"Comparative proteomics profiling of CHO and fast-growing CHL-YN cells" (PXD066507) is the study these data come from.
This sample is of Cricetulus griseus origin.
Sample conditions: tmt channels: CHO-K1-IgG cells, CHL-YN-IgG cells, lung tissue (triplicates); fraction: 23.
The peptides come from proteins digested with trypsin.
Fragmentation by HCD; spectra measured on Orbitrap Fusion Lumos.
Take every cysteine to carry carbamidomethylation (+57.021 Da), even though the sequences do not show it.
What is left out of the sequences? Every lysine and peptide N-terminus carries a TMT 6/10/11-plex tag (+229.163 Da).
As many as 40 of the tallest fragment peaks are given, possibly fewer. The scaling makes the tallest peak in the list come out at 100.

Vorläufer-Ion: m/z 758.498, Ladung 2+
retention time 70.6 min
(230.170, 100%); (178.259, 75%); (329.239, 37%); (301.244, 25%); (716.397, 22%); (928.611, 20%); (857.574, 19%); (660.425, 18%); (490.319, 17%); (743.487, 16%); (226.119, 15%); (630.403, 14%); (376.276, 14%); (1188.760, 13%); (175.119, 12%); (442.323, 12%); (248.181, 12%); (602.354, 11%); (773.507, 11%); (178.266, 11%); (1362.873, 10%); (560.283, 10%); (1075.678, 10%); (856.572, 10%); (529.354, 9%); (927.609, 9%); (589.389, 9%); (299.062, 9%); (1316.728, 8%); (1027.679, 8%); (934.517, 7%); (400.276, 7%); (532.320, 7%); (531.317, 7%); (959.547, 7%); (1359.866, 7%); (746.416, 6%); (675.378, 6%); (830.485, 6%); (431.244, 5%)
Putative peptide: VLSTLLAVNK
ID confidence: 0.99
Modified residues: only the fixed ones
Elemental formula: C64[13C]8H128N14[15N]2O18
Theoretical neutral mass: 1514.9802 Da
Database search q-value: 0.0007
Identified fragments: {"376.276": "y1", "490.319": "y2", "589.389": "y3", "660.425": "y4", "773.507": "y5", "329.239": "b1", "442.323": "b2", "529.354": "b3", "630.403": "b4", "743.487": "b5", "856.572": "b6", "927.609": "b7", "301.244": "a1", "230.170": "whole tag"}
Probably mixed in: VAMANIQPQMLVAGATSIAR (3+, m/z 757.76): y1 175.119, b2 400.276, b3 531.317, b4 602.354, y7 675.378, b5 716.397, y8 746.416